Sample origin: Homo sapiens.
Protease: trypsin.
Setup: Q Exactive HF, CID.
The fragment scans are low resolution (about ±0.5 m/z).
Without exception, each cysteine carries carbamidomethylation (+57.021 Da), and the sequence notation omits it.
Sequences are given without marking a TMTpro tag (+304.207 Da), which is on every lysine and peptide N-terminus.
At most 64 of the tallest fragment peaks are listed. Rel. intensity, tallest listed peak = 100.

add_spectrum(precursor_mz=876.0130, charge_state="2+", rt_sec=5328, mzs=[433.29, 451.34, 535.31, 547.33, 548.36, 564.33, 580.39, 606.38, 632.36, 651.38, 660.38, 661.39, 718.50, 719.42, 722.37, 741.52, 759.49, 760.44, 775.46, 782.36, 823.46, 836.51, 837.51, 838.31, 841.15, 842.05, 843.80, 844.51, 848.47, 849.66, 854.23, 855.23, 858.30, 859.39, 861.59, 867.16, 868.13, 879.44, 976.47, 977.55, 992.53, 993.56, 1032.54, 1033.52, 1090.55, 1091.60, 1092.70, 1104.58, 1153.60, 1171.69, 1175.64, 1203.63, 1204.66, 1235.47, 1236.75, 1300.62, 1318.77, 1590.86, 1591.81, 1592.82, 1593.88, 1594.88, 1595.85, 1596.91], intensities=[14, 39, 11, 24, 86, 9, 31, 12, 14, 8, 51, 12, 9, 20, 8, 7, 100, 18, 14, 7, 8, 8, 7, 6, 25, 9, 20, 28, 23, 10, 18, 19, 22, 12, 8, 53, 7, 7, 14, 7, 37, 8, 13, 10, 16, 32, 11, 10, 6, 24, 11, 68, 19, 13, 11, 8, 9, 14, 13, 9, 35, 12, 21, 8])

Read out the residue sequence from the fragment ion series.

Given a precursor m/z of 876.0130 and a charge of 2+, the neutral mass equals 1750.011 Da.

y ladder as read from the C-terminus, with water plus a proton (19.018) as the base:
y1 451.34: +432.32 = K(+304.21)
y2 548.36: +97.02 = P
y4 718.50: +170.14 = maybe A + V, or G + L/I; order not shown
y5 775.46: +56.96 = G
y7 1032.54: +257.08 = maybe A + W, or C(+57.02) + P, or E + Q, or R + T; order not shown
Gap from the last y ion to MH+: 718.48 = a gap (residues unknown)

From the N-terminus, the b series, with one proton (1.007) as its origin:
b2 535.31: +534.30 = maybe D + D, or E + T, or M + V, after taking off the terminal +304.21; order not shown
b3 606.38: +71.07 = A
b4 719.42: +113.04 = L/I
b5 848.47: +129.05 = E
b6 976.47: +128.00 = Q
b(n) 1090.55: +114.08 = perhaps N, or G + G
b(n) 1203.63: +113.08 = L/I
b(n) 1300.62: +96.99 = P
Step from the final b ion to the whole peptide (MH+ - H2O): 432.39 = K(+304.21)

Between the cleavages of b 1090.55 and y 718.50, by the precursor mass: 57.02 = G

Combined: [534.30 Da]ALEQGGLPK. These steps give only the mass of each gap. L is written for L/I.

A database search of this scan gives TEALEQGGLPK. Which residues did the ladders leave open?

[+304.2071]-TE accounts for the 534.30 gap (calc. 534.297).
Total: 1750.012 Da calculated, 1750.011 Da from the precursor.

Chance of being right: 0.99
Peak labels: y1 = 451.34, y2 = 548.36, y4 = 718.50, y5 = 775.46, y7 = 1032.54, b2 = 535.31, b3 = 606.38, b4 = 719.42, b5 = 848.47, b6 = 976.47, b8 = 1090.55, b9 = 1203.63, b10 = 1300.62, y1-H2O = 433.29, y8-H2O²⁺ = 564.33, a9 = 1175.64, prec-H2O²⁺ = 867.16, b5 iso1 = 849.66, b6 iso1 = 977.55, b9 iso1 = 1204.66